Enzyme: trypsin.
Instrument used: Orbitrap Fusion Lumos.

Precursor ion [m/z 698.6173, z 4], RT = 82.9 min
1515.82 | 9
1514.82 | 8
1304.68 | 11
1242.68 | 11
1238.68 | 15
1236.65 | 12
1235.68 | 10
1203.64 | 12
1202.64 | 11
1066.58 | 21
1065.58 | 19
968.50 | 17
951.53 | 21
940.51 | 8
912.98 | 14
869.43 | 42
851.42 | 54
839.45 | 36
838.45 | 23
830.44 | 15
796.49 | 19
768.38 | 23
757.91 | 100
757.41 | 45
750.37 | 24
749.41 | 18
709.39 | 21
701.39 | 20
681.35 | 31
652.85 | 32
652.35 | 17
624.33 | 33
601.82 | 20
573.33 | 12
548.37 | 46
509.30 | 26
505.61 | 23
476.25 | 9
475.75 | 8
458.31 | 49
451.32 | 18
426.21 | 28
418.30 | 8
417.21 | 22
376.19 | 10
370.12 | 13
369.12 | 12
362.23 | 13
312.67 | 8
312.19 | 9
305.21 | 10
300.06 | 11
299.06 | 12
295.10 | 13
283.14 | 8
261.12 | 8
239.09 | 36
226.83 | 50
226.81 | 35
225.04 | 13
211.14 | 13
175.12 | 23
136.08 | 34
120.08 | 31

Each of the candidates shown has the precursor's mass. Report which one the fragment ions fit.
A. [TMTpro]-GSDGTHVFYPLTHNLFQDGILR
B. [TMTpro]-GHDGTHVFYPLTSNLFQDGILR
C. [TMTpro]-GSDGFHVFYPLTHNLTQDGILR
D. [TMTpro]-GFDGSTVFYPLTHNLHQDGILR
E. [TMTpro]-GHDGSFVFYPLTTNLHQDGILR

Option D. b and y ions matched to peaks: 5 for A, 5 for B, 6 for C, 18 for D and 8 for E.

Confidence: 99%
Fragment ions: Imm-F 120.08 | Imm-Y 136.08 | y1 175.12 | PL internal 211.14 | YP internal 261.12 | intact tag 305.21 | PLT internal 312.19 | b1 362.23 | y4 458.31 | b2 509.30 | y5 573.33 | y10(2+) 601.82 | b3 624.33 | y11(2+) 652.35 | b4 681.35 | y6 701.39 | b5-18 750.37 | y13(2+) 757.41 | b5 768.38 | y14-17(2+) 830.44 | y7 838.45 | b6-18 851.42 | b6 869.43 | a7 940.51 | y8 951.53 | b7 968.50 | y9 1065.58 | y9 iso1 1066.58 | y10 1202.64 | y10 iso1 1203.64